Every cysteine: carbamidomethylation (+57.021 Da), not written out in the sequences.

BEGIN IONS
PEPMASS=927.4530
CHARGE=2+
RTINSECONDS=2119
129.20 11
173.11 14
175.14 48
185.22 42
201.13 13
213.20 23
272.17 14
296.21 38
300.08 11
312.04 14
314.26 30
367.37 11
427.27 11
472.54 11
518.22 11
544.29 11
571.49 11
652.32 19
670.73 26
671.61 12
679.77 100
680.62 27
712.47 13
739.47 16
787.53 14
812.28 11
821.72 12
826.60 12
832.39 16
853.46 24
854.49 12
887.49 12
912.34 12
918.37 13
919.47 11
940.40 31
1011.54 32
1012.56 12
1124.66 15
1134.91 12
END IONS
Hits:
#1 IVTVSDDIASNSPENHR: confident
PTMs: none | Error: -0.0 ppm | Matched intensity: 47% | Bonds covered: 9 of 16 | Protein's organism: Mycolicibacterium smegmatis | Precursor neutral mass: 1852.891 Da
Fragment assignments:
y1 175.14
a2 185.22
b2 213.20
b3-H2O 296.21
b3 314.26
y5 652.32
b7-H2O or y13-H2O 2+ 712.47
y6 739.47
y7 853.46
y7 isotope 854.49
precursor-H2O 2+ 918.37
y8 940.40
y9 1011.54
y9 isotope 1012.56
y10 1124.66

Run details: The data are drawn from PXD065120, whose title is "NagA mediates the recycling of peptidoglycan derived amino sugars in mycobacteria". Species: Mycolicibacterium smegmatis. Proteins were proteolysed with trypsin. Instrument used: Orbitrap Fusion. The fragment scans are low resolution (about ±0.5 m/z).